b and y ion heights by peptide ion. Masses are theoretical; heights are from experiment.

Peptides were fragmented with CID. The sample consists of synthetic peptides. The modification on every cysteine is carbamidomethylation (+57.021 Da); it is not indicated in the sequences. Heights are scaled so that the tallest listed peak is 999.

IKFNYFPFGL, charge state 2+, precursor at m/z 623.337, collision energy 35
189.123	30	y2
242.186	50	b2
336.192	20	y3
389.255	30	b3
407.218	10	b6^2
433.245	579	y4
503.298	50	b4
529.279	30	b8^2
557.790	140	b9^2
566.795	90	y9^2
580.313	999	y5
666.361	689	b5
743.376	70	y6
813.429	559	b6
857.419	20	y7
910.482	30	b7
1004.488	210	y8
1057.551	150	b8
1114.572	40	b9
1132.583	20	y9

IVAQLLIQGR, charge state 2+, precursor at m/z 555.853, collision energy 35
175.119	30	y1
213.160	260	b2
232.140	280	y2
284.197	80	b3
350.229	20	y6^2
360.199	579	y3
412.255	190	b4
414.259	50	y7^2
449.777	310	y8^2
473.283	989	y4
499.311	50	y9^2
525.340	480	b5
586.367	859	y5
638.424	659	b6
699.451	509	y6
751.508	410	b7
827.510	250	y7
879.566	300	b8
898.547	999	y8
936.588	60	b9
997.615	30	y9

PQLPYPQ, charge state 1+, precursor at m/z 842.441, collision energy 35
244.129	260	y2
339.203	170	b3
407.193	50	y3
436.255	30	b4
504.245	999	y4
599.319	719	b5
617.329	380	y5
696.372	160	b6

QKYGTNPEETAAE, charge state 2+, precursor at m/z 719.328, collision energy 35
219.098	80	y2
290.135	40	y3
391.182	110	y4
420.224	30	b3
459.719	30	b8^2
477.246	10	b4
520.225	80	y5
524.241	30	b9^2
574.765	70	b10^2
578.293	120	b5
610.283	260	b11^2
645.802	969	b12^2
649.268	20	y6
655.299	230	y12^2
692.336	749	b6
746.320	999	y7
789.389	20	b7
860.363	150	y8
918.432	110	b8
961.411	30	y9
1018.432	70	y10
1047.474	190	b9
1148.522	130	b10
1181.496	180	y11
1219.559	190	b11
1290.596	60	b12

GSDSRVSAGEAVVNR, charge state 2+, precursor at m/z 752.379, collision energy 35
503.221	10	b5
558.336	70	y5
622.839	999	y12^2
680.352	20	y13^2
687.378	20	y6
744.400	30	y7
815.437	20	y8
902.469	60	y9
946.422	40	b10
1001.537	50	y10
1017.460	20	b11
1116.528	30	b12
1215.596	20	b13
1329.639	20	b14

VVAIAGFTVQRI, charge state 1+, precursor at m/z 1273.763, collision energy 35
416.262	20	y3
454.302	30	b5
511.324	50	b6
515.330	90	y4
616.378	50	y5
658.392	100	b7
759.440	90	b8
763.446	50	y6
820.468	130	y7
858.508	50	b9
891.505	150	y8
986.567	60	b10
1004.589	110	y9
1075.626	90	y10
1142.668	999	b11
1174.694	30	y11

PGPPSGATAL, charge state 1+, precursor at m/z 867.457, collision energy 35
436.219	30	b5
493.241	40	b6
564.278	130	b7
616.330	50	y7
665.325	60	b8
713.383	999	y8
736.362	140	b9
770.404	60	y9

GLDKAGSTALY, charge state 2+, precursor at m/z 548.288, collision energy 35
171.113	40	b2
182.081	350	y1
286.140	50	b3
295.165	230	y2
366.202	40	y3
401.209	210	b9^2
414.235	110	b4
457.751	869	b10^2
463.235	30	y9^2
467.250	110	y4
485.272	90	b5
542.293	20	b6
554.282	30	y5
611.304	70	y6
629.325	110	b7
682.341	90	y7
730.373	80	b8
801.410	709	b9
810.436	40	y8
914.494	999	b10
925.463	170	y9

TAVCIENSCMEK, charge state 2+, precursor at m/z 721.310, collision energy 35
272.160	60	b3
276.155	40	y2
407.196	110	y3
432.191	110	b4
545.275	220	b5
567.227	170	y4
585.733	360	y9^2
635.267	999	y10^2
654.259	240	y5
670.786	10	y11^2
674.318	140	b6
768.302	430	y6
788.361	110	b7
875.393	80	b8
897.344	809	y7
1010.428	500	y8
1035.423	60	b9
1166.464	90	b10
1170.459	729	y9
1269.527	110	y10
1295.506	140	b11

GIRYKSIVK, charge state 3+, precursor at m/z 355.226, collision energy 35
147.113	395	y1
171.113	210	b2
180.136	12	y3^2
223.652	185	y4^2
246.181	456	y2
287.700	49	y5^2
309.690	432	b5^2
327.214	271	b3
359.265	123	y3
369.231	37	y6^2
409.748	259	b7^2
446.297	999	y4
447.282	604	y7^2
459.282	579	b8^2
490.277	296	b4
503.824	62	y8^2
618.372	604	b5
705.404	37	b6

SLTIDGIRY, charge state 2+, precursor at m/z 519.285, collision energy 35
182.081	128	y1
201.123	361	b2
302.171	298	b3
312.161	21	y5^2
338.182	319	y2
368.703	106	y6^2
415.255	128	b4
419.227	531	y7^2
428.748	361	b8^2
451.266	276	y3
475.769	64	y8^2
508.288	404	y4
530.282	128	b5
587.304	42	b6
623.315	786	y5
700.388	85	b7
736.399	361	y6
837.446	999	y7
856.489	319	b8